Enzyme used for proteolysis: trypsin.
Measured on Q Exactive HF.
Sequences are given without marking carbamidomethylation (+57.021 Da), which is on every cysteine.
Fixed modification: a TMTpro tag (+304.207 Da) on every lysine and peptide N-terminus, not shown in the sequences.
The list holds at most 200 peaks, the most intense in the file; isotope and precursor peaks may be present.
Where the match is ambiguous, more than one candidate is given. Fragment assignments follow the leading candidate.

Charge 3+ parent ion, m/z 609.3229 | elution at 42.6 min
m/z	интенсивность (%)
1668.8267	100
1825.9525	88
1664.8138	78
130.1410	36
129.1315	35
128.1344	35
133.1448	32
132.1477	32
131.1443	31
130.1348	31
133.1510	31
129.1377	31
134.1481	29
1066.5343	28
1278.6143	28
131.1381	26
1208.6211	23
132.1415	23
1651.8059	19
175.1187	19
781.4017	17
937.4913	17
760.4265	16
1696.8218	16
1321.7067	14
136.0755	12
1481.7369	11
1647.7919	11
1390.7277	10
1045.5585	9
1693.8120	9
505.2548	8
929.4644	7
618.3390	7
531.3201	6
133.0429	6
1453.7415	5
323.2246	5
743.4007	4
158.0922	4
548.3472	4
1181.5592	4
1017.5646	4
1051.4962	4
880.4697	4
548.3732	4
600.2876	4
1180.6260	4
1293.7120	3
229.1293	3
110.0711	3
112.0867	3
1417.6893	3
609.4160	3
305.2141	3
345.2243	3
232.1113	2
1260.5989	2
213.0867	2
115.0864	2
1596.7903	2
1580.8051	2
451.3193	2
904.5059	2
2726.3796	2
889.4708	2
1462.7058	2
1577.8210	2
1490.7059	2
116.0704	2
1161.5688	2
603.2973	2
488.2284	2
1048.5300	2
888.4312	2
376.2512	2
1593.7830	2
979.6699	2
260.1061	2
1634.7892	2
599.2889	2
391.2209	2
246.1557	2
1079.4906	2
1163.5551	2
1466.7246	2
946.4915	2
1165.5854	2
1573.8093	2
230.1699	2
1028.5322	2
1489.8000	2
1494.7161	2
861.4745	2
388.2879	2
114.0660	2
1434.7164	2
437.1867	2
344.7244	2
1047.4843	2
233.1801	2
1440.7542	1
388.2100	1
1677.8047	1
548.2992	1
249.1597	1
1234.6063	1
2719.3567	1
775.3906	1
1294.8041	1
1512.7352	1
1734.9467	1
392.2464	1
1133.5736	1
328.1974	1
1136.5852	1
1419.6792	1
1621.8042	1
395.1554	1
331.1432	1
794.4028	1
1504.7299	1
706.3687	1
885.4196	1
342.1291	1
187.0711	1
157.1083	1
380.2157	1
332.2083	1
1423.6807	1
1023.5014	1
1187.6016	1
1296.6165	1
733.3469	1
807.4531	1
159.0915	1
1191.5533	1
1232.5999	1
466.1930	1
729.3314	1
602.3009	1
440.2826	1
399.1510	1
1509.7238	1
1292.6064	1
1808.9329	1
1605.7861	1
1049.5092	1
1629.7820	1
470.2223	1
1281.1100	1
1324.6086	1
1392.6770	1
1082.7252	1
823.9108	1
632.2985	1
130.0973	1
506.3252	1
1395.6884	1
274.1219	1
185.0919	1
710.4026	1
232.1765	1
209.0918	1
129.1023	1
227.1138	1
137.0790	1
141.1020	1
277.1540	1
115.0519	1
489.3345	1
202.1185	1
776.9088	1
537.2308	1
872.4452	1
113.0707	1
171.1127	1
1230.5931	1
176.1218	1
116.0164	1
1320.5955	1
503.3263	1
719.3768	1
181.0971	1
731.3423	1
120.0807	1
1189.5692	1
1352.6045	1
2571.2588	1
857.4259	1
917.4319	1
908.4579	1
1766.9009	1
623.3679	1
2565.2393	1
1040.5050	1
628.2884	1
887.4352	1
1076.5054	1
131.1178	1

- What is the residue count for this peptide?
  The peptide has 13 residues.

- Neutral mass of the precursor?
  1824.947 Da. Working: subtract the proton mass 1.00728 from the m/z, then multiply by 3.

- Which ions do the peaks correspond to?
  prec: 1825.95
reporter: 130.14
reporter: 129.13
reporter: 128.13
reporter: 133.14
reporter: 132.15
reporter: 131.14
reporter: 130.13
reporter: 133.15
reporter: 129.14
reporter: 134.15
y9: 1066.53
y11: 1278.61
reporter: 131.14
b8: 1208.62
reporter: 132.14
y1: 175.12
y6: 781.40
y8: 937.49
b4: 760.43
b9: 1321.71
immonium Y: 136.08
b10: 1481.74
b7: 1045.56
y4: 505.25
b6-NH3: 929.46
y5: 618.34
b2-NH3: 531.32
immonium C(cam): 133.04
a10: 1453.74
b4-NH3: 743.40
y1-NH3: 158.09
b2: 548.35
y10: 1181.56
a7: 1017.56
y7: 880.47
a8: 1180.63
a9: 1293.71
y2-NH3: 229.13
immonium R-NH3: 112.09
y12-NH3: 1417.69
cleaved tag: 305.21
y3: 345.22
y11-H2O: 1260.60
b11: 1580.81
b5: 889.47
y4-NH3: 488.23
y9-H2O: 1048.53
y2: 246.16
y10-H2O: 1163.56
b6: 946.49
b7-NH3: 1028.53
a5: 861.47
y12: 1434.72
int YIC: 437.19
b1: 392.25
y3-NH3: 328.20
int CVA: 331.14
int PDE: 342.13
y1-H2O: 157.11
int PDEG: 399.15
y9-NH3: 1049.51
immonium Y M+1: 137.08
b5-NH3: 872.45
y1 M+1: 176.12

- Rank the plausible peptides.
  SRPDEGVYICVAR - almost certain